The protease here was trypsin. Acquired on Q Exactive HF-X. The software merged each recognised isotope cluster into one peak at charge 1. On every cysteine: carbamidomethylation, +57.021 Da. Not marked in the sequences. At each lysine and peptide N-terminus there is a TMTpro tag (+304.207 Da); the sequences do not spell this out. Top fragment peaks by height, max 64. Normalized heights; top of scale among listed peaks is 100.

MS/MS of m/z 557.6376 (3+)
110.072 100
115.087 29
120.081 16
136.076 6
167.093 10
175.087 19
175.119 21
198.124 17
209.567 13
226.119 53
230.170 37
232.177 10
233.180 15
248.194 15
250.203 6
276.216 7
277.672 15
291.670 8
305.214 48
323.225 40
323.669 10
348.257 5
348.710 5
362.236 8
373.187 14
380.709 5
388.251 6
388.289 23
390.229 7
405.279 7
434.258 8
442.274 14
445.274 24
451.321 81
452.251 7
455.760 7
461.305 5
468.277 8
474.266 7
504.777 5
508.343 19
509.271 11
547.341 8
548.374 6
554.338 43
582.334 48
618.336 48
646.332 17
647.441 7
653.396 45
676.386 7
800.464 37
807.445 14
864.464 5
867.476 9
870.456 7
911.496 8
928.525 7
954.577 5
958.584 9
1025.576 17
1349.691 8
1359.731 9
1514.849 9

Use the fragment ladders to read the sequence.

Converting the precursor at m/z 557.6376 (3+) to neutral mass gives 1669.891 Da.

y ladder as read from the C-terminus, with water plus a proton (19.018) as the base:
y1 451.321: +432.303 = K(+304.21)
y? 653.396: +202.075 = possibly A + M, or D + S (order not shown)
y? 800.464: +147.068 = F
y? 928.525: +128.061 = Q
y? 1025.576: +97.051 = P
Between the last y ion and the whole peptide (MH+): 645.32 = a gap, not read here

From a start of one proton (1.007), the b ions read from the N-terminal end:
b1 452.251: +451.244 = M(+15.99) with the terminal +304.21
b2 509.271: +57.020 = G
b3 646.332: +137.061 = H

Partial sequence: M[+15.9949]GHPQF<202.075>K.

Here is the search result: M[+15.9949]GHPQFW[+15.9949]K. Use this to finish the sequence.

W[+15.9949] accounts for the 202.075 gap (calc. 202.074).
Whole peptide: calculated 1669.890 Da, measured 1669.891.

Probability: 90%
Peak identities: [(110.07, "immonium H"), (120.08, "immonium F"), (305.21, "cleaved tag"), (323.67, "b(3)++"), (373.19, "PQF internal"), (445.27, "b(2)-CH4SO"), (451.32, "y(1)"), (452.25, "b(1)"), (504.78, "y(5)-NH3++"), (509.27, "b(2)"), (582.33, "b(3)-CH4SO"), (618.34, "a(3)"), (646.33, "b(3)"), (653.40, "y(2)"), (800.46, "y(3)"), (807.45, "b(5)-CH4SO"), (911.50, "y(4)-NH3"), (928.53, "y(4)"), (1025.58, "y(5)")]